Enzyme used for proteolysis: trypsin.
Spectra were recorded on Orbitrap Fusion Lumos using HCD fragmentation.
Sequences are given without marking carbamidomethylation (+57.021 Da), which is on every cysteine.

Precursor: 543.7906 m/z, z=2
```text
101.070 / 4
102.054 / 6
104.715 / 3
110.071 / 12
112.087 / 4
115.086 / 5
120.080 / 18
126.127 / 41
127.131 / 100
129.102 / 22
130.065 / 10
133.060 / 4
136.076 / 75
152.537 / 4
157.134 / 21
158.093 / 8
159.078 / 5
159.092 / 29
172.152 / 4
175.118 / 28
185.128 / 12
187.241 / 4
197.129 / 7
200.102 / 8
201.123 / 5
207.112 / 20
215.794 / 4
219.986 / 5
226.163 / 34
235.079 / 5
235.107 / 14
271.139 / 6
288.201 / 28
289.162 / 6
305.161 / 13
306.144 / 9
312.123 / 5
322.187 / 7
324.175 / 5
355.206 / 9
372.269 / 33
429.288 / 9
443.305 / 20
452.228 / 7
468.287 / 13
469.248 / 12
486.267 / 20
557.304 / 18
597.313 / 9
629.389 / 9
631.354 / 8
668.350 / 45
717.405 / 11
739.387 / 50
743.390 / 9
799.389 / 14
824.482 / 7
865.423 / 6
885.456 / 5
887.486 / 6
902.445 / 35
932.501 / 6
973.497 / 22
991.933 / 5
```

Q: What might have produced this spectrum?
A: LAYAAQFFR - 99%

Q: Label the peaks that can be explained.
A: 101.070: immonium Q, 112.087: immonium R-NH3, 120.080: immonium F, 136.076: immonium Y, 157.134: a2, 158.093: y1-NH3, 175.118: y1, 185.128: b2, 271.139: internal AAQ, 305.161: y2-NH3, 306.144: internal AYA, 322.187: y2, 452.228: y3-NH3, 597.313: y4, 668.350: y5, 739.387: y6, 902.445: y7

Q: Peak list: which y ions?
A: y1, y2, y4, y5, y6 and y7.

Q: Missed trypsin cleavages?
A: Zero missed sites.

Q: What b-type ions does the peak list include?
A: b2.